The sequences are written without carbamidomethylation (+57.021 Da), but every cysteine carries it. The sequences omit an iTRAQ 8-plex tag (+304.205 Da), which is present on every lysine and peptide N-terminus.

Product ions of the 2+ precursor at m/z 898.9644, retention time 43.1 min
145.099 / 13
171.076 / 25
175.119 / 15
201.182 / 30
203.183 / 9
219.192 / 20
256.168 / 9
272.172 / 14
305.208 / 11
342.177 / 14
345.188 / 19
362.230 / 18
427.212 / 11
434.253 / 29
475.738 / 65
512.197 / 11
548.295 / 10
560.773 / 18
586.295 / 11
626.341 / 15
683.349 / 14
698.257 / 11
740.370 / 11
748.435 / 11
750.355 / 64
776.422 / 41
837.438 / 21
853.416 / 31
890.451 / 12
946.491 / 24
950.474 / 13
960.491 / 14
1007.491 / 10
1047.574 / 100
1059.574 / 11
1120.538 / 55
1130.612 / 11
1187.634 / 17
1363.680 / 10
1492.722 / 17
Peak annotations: 175.119 [y1], 272.172 [y2], 434.253 [b1], 548.295 [b2], 626.341 [y5], 750.355 [b4], 837.438 [y7], 890.451 [precursor-NH3 2+], 960.491 [b6], 1047.574 [y9], 1363.680 [y12]
Best candidate: ENSDPLPNPWAPR, almost certain
Mass error: -1.0 ppm; Explained intensity: 35%; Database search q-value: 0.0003; Protein: Ubiquilin-4 (C7M84_002805, A0A3R7PPE5); Protein positions: 302-314; Neutral mass: 1795.914 Da; Stretches of unproven order: S3-D4, P5-L6, P7-N8, P9-A11

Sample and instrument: Sample source (organism): Penaeus vannamei. Hepatopancreas protein extraction, iTRAQ labelling of pooled subgroups (3 per group), LC-MS/MS on a Q Exactive HF. Proteolysis: trypsin. Instrument of acquisition: Q Exactive HF.